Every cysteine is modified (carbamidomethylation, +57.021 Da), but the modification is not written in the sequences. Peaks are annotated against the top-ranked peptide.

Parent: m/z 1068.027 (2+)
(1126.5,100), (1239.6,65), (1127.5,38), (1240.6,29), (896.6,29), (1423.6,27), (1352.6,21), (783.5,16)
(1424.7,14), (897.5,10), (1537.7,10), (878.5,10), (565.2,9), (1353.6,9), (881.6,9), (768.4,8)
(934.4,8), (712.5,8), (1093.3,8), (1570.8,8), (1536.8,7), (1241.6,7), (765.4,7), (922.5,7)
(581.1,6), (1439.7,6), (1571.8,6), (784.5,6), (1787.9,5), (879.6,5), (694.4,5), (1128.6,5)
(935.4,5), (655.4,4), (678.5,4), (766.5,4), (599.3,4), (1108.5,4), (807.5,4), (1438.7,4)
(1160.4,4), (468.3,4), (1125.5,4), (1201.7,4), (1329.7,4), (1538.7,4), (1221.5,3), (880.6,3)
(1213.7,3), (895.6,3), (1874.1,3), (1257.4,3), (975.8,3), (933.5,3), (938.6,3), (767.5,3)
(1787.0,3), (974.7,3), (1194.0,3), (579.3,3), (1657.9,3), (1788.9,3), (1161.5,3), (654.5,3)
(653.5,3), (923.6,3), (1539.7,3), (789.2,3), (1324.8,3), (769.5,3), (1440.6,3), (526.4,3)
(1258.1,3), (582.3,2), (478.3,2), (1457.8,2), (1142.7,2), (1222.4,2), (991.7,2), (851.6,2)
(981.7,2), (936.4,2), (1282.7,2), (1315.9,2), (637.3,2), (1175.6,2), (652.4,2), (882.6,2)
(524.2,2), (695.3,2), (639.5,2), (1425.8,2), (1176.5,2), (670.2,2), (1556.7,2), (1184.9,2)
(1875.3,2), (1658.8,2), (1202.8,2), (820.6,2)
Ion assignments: b4-H2O 468.3, y4 478.3, y5 565.2, b5 599.3, y6 678.5, b6-H2O 694.4, b6 712.5, b7-H2O 765.4, b7 783.5, b7 isotope 784.5, y7 807.5, b8-H2O 878.5, b8 896.6, b8 isotope 897.5, y8 922.5, y8 isotope 923.6, y10-H2O 1108.5, y10 1126.5, y10 isotope 1127.5, b11 1213.7, y11-H2O 1221.5, y11-H2O isotope 1222.4, y11 1239.6, y11 isotope 1240.6, y12 1352.6, y12 isotope 1353.6, y13 1423.6, y13 isotope 1424.7, b13-H2O 1439.7, b13-H2O isotope 1440.6, b13 1457.8, y14 1536.8, b14 1570.8, b14 isotope 1571.8, b15 1657.9, b15 isotope 1658.8, b16 1787.0, b17 1874.1
Assignment: ELQDIIAILGM(+15.99)DELSESDK
Certainty: 99%
Modifications: oxidation on M11; Monoisotopic mass: 2134.0351 Da; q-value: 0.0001; Protein match: ATP synthase subunit beta (atpD, Q6MGM7); Position in protein: 376-394; Species: Bdellovibrio bacteriovorus; Order taken from the database: E1-I5, G10-M11, D18-K19

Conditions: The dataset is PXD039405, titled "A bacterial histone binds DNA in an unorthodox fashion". Sample details: organism: Bdellovibrio bacteriovorus; material: cells; extract: sucrose gradient top fraction (soluble cytosolic proteins); method: LTQ Orbitrap Velos, CID, 120 min stepped gradient. Digestion of the proteins employed trypsin. Fragmented using CID. MS2 resolution: low (0.5 m/z tolerance).